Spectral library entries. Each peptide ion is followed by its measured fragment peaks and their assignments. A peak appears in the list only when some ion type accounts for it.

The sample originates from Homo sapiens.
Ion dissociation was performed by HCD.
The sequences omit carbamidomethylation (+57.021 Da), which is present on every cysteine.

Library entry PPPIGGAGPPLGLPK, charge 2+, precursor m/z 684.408
129.103 39 y1-H2O
130.086 4 y1-NH3
147.114 9 y1
167.119 5 a2
183.150 31 int(PI-CO)
195.114 8 b2
211.146 5 int(PI)
226.156 33 y2-H2O
228.136 4 int(IGG)
244.167 100 y2
308.198 10 int(PPI)
377.258 9 a4
405.252 8 b4
414.272 9 y4
635.881 20 y14^2
647.355 9 b8
721.465 9 y7
778.492 11 y8
963.569 47 y11
993.560 8 b12-H2O
1011.569 7 b12
1076.656 8 y12
Confidence: 0.99

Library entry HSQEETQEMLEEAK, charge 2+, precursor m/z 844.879
110.072 71 Imm-H
129.103 17 y1-H2O
130.087 9 y1-NH3
147.113 20 y1
197.104 7 a2
200.140 8 y2-H2O
207.088 4 b2-H2O
215.140 2 int(LE-CO)
216.099 7 int(SQ)
218.151 42 y2
225.099 74 b2
241.082 4 int(EE-H2O)
243.134 10 int(LE)
258.109 4 int(QE)
259.092 7 int(EE)
329.182 20 y3-H2O
335.148 9 b3-H2O
345.141 4 int(SQE)
347.194 23 y3
353.158 9 b3
372.177 6 int(LEE)
374.176 5 int(EML)
454.205 2 a4
458.226 8 y4-H2O
464.190 4 b4-H2O
476.241 20 y4
482.200 17 b4
485.201 13 b8^2
541.716 2 b9-H2O^2
550.722 10 b9^2
583.245 2 a5
589.322 18 y5
593.234 5 b5-H2O
598.254 4 b10-H2O^2
607.258 8 b10^2
611.244 16 b5
663.277 2 b11-NH3^2
671.783 2 b11^2
694.276 7 b6-H2O
712.288 8 b6
720.362 18 y6
736.299 2 b12^2
822.343 6 b7-H2O
835.872 100 prec-H2O^2
840.349 10 b7
849.400 11 y7
951.384 9 b8-H2O
960.439 4 y8-NH3
969.395 31 b8
977.465 8 y8
1072.433 2 a9
1078.514 18 y9
1082.427 10 b9-H2O
1100.432 31 b9
1189.546 2 y10-H2O
1195.510 5 b10-H2O
1207.552 17 y10
1213.521 20 b10
1318.586 5 y11-H2O
1324.557 4 b11-H2O
1336.600 25 y11
1342.553 18 b11
1446.650 5 y12-H2O
1447.620 14 y12-NH3
1453.588 4 b12-H2O
1464.657 29 y12
1471.608 17 b12
1533.676 4 y13-H2O
1542.645 13 b13
1551.682 35 y13
Confidence: 0.99